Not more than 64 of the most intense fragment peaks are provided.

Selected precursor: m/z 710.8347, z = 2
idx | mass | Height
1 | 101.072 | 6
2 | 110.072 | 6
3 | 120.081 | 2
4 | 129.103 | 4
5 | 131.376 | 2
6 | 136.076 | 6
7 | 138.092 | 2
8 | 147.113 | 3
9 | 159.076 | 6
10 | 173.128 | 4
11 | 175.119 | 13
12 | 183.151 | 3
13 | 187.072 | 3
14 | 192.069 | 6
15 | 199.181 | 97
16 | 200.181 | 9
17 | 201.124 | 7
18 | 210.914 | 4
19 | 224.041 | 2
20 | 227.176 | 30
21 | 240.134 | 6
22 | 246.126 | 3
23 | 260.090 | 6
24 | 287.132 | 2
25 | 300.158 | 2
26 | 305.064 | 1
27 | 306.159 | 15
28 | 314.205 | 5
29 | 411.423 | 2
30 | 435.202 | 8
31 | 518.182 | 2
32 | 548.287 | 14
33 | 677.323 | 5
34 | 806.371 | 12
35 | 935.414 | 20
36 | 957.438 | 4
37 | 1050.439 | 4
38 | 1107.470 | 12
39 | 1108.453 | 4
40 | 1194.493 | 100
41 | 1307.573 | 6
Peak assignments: y1 +R 175.12 | y2 +M 306.16 | y3 +E 435.20 | y4 +I 548.29 | y5 +E 677.32 | y6 +E 806.37 | y7 +E 935.41 | y8 +D 1050.44 | y9 +G 1107.47 | y10 +S 1194.49 | y11 +L 1307.57 | b2 +IL 227.18 | b3 +S 314.21 | a2 199.18 | int. LS-CO 173.13 | int. LS 201.12
Shortlist:
#1 ILSGDEEEIEMR, 99%
Theoretical neutral mass: 1419.6552 Da; Mass error: -0.2 ppm; Explained intensity: 79%; Species: Bacillus subtilis; Precursor neutral mass: 1419.655 Da; Residues the ladder does not order: none

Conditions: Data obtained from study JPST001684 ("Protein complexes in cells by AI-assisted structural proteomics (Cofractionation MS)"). The sample originates from Bacillus subtilis subsp. subtilis str. 168. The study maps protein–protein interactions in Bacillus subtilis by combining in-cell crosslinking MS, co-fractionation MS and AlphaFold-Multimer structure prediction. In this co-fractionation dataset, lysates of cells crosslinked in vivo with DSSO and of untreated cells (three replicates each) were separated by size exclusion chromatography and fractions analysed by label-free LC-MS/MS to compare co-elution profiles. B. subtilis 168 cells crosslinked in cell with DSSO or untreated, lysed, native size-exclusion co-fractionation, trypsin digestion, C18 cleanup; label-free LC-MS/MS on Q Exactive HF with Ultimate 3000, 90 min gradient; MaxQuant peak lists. Sample conditions: strain: 168. The proteins underwent trypsin digestion.